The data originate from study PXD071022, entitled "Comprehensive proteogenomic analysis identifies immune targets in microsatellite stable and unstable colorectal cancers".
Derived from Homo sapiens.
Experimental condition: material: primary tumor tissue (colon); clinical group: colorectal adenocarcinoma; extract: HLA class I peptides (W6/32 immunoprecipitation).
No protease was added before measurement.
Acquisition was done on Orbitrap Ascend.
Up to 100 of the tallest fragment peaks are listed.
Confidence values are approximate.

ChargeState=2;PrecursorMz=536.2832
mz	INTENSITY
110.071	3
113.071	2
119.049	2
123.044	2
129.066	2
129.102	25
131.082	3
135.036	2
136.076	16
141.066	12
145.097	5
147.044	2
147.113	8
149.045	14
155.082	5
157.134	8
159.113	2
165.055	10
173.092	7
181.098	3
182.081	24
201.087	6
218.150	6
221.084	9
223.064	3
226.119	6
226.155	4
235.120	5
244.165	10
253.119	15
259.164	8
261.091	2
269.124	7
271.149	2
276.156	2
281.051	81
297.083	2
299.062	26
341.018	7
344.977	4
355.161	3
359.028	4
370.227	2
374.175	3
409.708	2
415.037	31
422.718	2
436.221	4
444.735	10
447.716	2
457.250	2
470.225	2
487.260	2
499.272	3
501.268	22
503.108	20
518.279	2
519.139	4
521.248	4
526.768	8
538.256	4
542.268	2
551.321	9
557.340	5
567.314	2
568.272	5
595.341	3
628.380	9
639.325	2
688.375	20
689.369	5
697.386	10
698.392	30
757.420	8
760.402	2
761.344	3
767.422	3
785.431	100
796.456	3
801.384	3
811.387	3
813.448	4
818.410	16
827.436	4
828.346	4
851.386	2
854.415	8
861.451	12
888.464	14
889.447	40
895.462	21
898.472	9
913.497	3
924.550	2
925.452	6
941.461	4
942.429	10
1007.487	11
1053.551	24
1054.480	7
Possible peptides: {"GTQPHGYLAK": 0.99}
Modified residues: none
Formula: C48H74N14O14
Error: +0.9 ppm
Share of listed intensity explained: 25%
Bond coverage: 6 of 9
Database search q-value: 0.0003
Protein match: Zinc finger protein 408 (ZNF408, Q9H9D4)
Residues: 298-307
Taxon: Homo sapiens
Observed mass: 1070.552 Da
Residues whose order the peaks leave open: G1-T2, G6-L8
Explained peaks: y7 at 785.431, y1-H2O at 129.102, y6 at 688.375, Imm-Y at 136.076, b2-H2O at 141.066, y5 at 551.321, b8 at 854.415, y1 at 147.113, b3-H2O at 269.124, y2 at 218.150, b9 at 925.452, b5 at 521.248, a2 at 131.082, Imm-H at 110.071, y8 at 913.497, internal PHGYLA at 639.325, y8++ at 457.250
Likely interfering peptide: KMKETAEAY (2+), giving y1 at 182.081, y2 at 253.119, b6 at 689.369, y7 at 811.387, b7 at 818.410, b8 at 889.447, y8 at 942.429